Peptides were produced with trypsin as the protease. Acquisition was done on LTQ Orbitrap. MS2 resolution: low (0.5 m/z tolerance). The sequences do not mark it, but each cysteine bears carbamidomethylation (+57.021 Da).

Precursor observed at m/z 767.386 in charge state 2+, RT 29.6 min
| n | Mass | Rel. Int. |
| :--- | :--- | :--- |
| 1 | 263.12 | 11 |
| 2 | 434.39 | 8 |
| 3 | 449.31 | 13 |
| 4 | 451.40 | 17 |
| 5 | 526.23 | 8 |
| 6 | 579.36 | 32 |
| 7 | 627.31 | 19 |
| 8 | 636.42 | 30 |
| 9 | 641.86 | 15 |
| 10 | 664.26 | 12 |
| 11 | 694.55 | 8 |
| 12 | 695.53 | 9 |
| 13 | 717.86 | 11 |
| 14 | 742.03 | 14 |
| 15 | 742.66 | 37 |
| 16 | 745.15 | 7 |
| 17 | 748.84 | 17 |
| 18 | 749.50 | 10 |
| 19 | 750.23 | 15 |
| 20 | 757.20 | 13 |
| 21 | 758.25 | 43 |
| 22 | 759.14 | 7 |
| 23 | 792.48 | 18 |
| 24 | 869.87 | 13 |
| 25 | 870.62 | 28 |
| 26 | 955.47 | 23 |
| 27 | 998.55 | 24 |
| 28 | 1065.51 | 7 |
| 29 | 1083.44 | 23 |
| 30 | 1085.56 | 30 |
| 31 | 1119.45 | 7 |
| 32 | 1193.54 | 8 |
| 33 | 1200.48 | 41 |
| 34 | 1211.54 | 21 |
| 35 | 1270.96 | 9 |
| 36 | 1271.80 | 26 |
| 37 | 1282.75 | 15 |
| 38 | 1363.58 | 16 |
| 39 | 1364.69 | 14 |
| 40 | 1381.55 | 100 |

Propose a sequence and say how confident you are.
VYADSQQYQQAVK(+6), probability 99%

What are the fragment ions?
451.40 is y4 | 579.36 is y5 | 742.66 is y6 | 870.62 is y7 | 998.55 is y8 | 1085.56 is y9 | 1200.48 is y10 | 1271.80 is y11 | 717.86 is y12++ | 263.12 is b2 | 449.31 is b4 | 664.26 is b6 | 792.48 is b7 | 955.47 is b8 | 1083.44 is b9 | 1211.54 is b10 | 1282.75 is b11 | 1381.55 is b12 | 434.39 is y4-NH3 | 1065.51 is b9-H2O | 1193.54 is b10-H2O | 1363.58 is b12-H2O | 758.25 is precursor-H2O++

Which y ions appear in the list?
y4, y5, y6, y7, y8, y9, y10, y11 and y12.